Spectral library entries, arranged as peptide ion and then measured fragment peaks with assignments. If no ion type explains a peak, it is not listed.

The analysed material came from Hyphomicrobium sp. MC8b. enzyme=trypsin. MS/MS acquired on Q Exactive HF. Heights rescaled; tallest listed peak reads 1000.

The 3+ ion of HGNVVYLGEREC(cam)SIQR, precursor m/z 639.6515
- 136.076 [291] "imm(Y)"
- 158.092 [83] "y1-17"
- 167.092 [105] "a2"
- 171.112 [70] "internal-LG"
- 172.071 [272] "internal-GN"
- 175.119 [839] "y1"
- 195.088 [808] "b2"
- 271.140 [312] "internal-GNV"
- 286.150 [87] "y2-17"
- 291.120 [140] "b3-18"
- 309.129 [233] "b3"
- 408.199 [232] "b4"
- 507.266 [92] "b5"
- 663.324 [128] "y5"
- 705.844 [106] "y11(2+)"
- 755.378 [381] "y12(2+)"
- 792.370 [78] "y6"
- 804.909 [115] "y13(2+)"
- 861.929 [380] "y14(2+)"
- 890.445 [1000] "y15(2+)"
- 1117.515 [416] "y9-17"
- 1230.578 [115] "y10-17"
Certainty: 0.99

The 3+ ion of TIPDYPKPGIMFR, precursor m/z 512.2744
- 112.087 [27] "imm(R-17)"
- 120.081 [167] "imm(F)"
- 136.075 [332] "imm(Y)"
- 155.081 [64] "internal-PG"
- 158.092 [67] "y1-17"
- 175.119 [312] "y1"
- 185.092 [218] "internal-PD-28"
- 187.144 [1000] "a2"
- 213.087 [505] "internal-PD"
- 215.140 [84] "b2"
- 226.155 [426] "internal-PK"
- 268.164 [75] "internal-PGI"
- 322.188 [27] "y2"
- 360.696 [95] "y6(2+)"
- 376.150 [98] "internal-PDY"
- 389.219 [50] "internal-YPK"
- 399.206 [57] "b7-18(2+)"
- 424.742 [29] "y7(2+)"
- 453.227 [55] "y3"
- 546.273 [24] "internal-PGIMF"
- 566.308 [26] "y4"
- 623.329 [156] "y5"
- 703.356 [63] "y6-17"
- 720.386 [919] "y6"
- 848.480 [99] "y7"
- 945.530 [417] "y8"
Certainty: 0.99